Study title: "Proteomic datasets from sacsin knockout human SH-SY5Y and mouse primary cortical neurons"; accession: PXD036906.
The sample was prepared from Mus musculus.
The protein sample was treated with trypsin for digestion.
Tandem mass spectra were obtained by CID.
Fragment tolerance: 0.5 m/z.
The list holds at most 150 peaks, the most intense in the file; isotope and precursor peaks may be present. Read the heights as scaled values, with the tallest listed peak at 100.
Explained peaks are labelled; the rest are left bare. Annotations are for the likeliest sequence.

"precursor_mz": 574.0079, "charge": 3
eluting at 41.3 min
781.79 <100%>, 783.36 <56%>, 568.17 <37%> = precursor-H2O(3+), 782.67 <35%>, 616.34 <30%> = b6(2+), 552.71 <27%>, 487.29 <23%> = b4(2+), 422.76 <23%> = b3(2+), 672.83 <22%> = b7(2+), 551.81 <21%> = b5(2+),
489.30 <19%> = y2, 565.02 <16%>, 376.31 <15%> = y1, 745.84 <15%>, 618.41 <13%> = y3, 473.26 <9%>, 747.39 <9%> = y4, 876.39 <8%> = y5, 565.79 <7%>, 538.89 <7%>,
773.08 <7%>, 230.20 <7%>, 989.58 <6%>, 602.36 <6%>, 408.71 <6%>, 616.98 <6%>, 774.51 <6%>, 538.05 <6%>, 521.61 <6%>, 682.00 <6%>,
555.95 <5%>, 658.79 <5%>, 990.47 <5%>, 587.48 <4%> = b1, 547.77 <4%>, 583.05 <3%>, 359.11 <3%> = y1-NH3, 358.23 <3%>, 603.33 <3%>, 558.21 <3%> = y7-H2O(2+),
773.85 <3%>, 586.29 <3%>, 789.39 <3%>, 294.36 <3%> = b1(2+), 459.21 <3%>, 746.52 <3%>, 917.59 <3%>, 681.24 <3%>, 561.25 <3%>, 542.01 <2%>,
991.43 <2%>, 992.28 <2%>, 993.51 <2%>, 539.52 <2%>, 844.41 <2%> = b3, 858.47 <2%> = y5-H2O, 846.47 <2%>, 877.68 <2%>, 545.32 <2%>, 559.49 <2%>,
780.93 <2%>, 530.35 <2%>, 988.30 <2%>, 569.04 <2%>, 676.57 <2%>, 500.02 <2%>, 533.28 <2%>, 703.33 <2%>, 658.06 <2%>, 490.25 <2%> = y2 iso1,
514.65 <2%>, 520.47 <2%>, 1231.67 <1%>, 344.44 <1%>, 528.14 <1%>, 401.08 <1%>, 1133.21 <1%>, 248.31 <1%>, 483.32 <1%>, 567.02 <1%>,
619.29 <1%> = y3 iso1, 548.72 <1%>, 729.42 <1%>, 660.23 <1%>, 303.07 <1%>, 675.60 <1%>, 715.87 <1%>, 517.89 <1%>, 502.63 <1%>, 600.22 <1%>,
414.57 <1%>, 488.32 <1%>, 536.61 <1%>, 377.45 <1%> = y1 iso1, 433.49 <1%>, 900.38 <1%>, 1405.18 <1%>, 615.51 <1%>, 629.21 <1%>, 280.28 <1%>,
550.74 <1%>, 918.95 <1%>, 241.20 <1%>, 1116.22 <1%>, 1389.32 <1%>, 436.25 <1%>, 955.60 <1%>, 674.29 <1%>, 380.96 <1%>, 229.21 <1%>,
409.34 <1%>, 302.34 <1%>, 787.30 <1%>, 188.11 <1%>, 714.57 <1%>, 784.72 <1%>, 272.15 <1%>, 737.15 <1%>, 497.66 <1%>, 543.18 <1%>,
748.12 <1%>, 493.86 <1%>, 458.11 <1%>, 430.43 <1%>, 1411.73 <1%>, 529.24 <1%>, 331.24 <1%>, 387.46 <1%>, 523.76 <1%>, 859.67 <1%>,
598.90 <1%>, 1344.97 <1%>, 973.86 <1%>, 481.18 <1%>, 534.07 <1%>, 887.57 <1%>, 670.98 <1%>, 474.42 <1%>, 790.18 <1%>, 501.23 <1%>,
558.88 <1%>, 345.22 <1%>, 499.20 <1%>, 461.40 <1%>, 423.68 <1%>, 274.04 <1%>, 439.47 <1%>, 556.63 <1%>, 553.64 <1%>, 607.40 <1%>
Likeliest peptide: [+229.1629]-K[+229.1629]QEEEEIK[+229.1629] [0.99]
Modifications: a TMT 6/10/11-plex tag on the N-terminus, a TMT 6/10/11-plex tag on K1 and a TMT 6/10/11-plex tag on K8 | Molecular formula: C67[13C]12H133N14[15N]3O24 | Calculated monoisotopic mass: 1719.0023 Da | Error: -0.2 ppm | Bonds covered: 6 of 7 | Source protein: IQ motif and SEC7 domain-containing protein 2 (Iqsec2, Q5DU25) | Residues: 297-304 | Protein's organism: Mus musculus | Order not shown by the fragments: Q2-E3